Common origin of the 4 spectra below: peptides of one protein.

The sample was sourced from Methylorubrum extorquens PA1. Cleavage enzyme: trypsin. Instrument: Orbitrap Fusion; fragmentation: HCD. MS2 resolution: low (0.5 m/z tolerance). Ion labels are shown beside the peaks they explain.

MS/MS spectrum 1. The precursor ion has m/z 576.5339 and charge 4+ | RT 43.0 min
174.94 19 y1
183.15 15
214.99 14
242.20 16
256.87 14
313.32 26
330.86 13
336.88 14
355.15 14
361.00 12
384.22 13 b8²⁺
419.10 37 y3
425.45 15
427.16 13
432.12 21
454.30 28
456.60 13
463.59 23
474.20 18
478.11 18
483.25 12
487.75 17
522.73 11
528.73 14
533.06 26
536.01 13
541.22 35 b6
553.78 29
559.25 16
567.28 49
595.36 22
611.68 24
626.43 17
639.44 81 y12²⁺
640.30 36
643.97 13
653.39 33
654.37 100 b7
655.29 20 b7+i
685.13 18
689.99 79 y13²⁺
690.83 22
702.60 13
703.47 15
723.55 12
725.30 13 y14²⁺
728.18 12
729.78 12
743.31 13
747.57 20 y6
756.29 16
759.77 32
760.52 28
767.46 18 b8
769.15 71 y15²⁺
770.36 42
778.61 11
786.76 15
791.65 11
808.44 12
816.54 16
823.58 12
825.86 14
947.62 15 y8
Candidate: M[+15.9949]GHAGAIISATGDSAAEKAEIMR
Chance of being right: 99%

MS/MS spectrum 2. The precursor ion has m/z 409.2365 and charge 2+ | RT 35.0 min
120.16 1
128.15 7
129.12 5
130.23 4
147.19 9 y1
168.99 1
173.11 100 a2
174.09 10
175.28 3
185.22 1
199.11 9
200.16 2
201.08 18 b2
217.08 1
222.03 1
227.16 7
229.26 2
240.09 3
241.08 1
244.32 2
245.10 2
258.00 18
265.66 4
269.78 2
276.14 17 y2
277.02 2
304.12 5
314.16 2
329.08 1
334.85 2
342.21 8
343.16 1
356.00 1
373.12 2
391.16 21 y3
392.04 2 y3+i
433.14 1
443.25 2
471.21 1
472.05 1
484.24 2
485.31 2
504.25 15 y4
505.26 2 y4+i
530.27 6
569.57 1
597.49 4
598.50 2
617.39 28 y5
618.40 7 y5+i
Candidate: SILIDEK
Chance of being right: 98%

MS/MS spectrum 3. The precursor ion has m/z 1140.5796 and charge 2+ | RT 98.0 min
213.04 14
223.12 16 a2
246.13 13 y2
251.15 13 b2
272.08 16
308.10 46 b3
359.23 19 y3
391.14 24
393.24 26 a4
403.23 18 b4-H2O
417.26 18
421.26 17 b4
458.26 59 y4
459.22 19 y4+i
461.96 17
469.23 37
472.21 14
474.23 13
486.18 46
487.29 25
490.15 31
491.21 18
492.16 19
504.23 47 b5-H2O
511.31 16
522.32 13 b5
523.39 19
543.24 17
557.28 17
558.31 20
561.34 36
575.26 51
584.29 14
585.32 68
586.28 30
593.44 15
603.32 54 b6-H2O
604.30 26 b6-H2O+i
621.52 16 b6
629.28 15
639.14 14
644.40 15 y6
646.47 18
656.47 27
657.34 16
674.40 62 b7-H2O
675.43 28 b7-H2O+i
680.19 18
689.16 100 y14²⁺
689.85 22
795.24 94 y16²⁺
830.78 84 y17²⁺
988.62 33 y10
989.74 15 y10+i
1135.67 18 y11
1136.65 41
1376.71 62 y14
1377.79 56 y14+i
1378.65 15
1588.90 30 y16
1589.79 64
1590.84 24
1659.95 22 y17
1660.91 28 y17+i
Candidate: SYGLTVAPDPGSFGSTVADVLAR
Chance of being right: 99%

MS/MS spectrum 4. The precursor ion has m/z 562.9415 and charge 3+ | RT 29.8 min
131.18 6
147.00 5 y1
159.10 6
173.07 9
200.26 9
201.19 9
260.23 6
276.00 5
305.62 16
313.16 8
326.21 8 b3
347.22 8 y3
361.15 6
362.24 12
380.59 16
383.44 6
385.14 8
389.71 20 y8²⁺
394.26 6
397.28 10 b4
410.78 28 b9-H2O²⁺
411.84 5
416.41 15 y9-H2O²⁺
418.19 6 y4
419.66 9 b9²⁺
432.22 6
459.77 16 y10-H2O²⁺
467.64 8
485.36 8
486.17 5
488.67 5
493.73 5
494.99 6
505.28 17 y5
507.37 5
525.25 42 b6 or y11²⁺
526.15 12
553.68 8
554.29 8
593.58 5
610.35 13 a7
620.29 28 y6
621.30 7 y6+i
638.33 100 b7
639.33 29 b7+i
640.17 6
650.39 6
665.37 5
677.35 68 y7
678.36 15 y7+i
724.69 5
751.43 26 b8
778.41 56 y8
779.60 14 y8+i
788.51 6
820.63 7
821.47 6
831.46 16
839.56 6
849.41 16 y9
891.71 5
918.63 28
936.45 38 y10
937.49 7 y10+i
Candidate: MGHAGAIISATGDSAAEK
Chance of being right: 99%

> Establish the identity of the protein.
Succinate--CoA ligase [ADP-forming] subunit alpha (mtkB, A0A1S1P988).

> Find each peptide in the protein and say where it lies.
SILIDEK (2-8), MGHAGAIISATGDSAAEK (249-266), MGHAGAIISATGDSAAEKAEIMR (249-271), SYGLTVAPDPGSFGSTVADVLAR (272-294).

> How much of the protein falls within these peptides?
53/296 residues (18%).